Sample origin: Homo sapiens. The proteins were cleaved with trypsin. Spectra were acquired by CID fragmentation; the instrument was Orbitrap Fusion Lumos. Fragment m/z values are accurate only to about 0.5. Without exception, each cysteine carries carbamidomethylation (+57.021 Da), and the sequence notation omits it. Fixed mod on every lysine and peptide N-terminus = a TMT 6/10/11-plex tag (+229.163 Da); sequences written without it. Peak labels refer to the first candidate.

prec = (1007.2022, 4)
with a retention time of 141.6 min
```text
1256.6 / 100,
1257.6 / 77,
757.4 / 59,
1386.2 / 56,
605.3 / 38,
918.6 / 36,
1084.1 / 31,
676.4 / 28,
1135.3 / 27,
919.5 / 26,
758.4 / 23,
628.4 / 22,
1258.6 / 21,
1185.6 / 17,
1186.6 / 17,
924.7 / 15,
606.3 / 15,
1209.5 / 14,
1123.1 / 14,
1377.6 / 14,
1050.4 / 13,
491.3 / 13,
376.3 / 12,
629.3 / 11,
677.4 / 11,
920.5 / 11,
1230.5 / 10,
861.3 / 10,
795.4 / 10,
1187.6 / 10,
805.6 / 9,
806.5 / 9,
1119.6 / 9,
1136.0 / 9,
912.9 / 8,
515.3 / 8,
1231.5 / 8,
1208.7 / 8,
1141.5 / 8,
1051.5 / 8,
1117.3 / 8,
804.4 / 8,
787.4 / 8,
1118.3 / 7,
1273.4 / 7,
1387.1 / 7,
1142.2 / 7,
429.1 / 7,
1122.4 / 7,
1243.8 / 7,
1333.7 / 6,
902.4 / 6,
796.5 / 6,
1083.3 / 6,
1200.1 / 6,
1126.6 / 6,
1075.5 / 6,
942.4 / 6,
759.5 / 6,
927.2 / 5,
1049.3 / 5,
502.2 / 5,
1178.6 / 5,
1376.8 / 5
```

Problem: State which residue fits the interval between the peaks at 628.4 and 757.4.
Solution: Measured gap 129.0 versus residue mass 129.0: a match to glutamate (E).

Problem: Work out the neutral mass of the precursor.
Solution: 4024.780 Da, the result of (m/z minus 1.00728) times 4.

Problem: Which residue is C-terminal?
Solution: K, that is, lysine.

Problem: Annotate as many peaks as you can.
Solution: 376.3 (y1), 491.3 (y2), 605.3 (y3), 676.4 (y4), 804.4 (y5), 919.5 (y6), 1050.4 (y7), 1135.3 (y18++), 1208.7 (y19++), 515.3 (b3), 628.4 (b4), 757.4 (b5), 1185.6 (b9), 1256.6 (b10), 1243.8 (b21++), 787.4 (y5-NH3), 902.4 (y6-NH3), 606.3 (y3 isotope), 629.3 (b4 isotope), 677.4 (y4 isotope), 758.4 (b5 isotope), 920.5 (y6 isotope), 1051.5 (y7 isotope), 1257.6 (b10 isotope)

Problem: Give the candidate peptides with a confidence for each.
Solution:
1. EGVIEPDTDAPQEM[+15.9949]GDENAEITEEMMDQANDK (probable)
2. EGVIEPDTDAPQEMGDENAEITEEM[+15.9949]MDQANDK (outside chance)
These differ only in where the modification sits.

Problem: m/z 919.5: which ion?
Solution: mz=919.5; ion=y6; description=the last 6 residues (DQANDK), charge 1+

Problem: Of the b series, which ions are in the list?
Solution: b3, b4, b5, b9, b10 and b21.